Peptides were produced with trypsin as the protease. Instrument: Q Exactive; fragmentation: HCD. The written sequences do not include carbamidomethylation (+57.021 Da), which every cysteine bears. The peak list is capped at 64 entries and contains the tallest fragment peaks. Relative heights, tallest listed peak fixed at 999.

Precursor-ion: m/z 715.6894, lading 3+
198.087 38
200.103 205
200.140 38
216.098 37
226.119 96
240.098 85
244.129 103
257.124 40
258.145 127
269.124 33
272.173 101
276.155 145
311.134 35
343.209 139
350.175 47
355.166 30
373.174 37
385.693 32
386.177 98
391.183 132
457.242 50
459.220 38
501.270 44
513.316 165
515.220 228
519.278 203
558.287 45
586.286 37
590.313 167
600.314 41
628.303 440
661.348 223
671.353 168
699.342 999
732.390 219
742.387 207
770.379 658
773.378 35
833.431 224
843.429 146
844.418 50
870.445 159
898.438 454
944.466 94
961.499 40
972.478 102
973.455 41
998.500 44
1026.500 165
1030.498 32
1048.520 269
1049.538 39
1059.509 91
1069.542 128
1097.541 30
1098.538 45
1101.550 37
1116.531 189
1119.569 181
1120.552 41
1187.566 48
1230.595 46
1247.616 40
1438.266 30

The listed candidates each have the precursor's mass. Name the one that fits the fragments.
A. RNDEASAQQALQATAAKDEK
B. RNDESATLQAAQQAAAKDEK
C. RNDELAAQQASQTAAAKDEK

C. Matched b and y fragment ions: 9 for A, 8 for B and 21 for C.

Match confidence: very strong, 99%
Fragment matches:
276.16: y2
391.18: y3
519.28: y4
590.31: y5
661.35: y6
732.39: y7
833.43: y8
961.50: y9
1048.52: y10
1119.57: y11
1247.62: y12
386.18: b3
515.22: b4
628.30: b5
699.34: b6
350.18: b6^2+
770.38: b7
385.69: b7^2+
898.44: b8
1026.50: b9
1097.54: b10
258.15: y2-18
373.17: y3-18
501.27: y4-18
944.47: y9-17
1101.55: y11-18
1230.60: y12-17
742.39: a7
870.45: a8
998.50: a9
1069.54: a10
198.09: internal SQ-18
200.10: internal AQ
200.14: internal AK
216.10: internal SQ
244.13: internal KD
257.12: internal QQ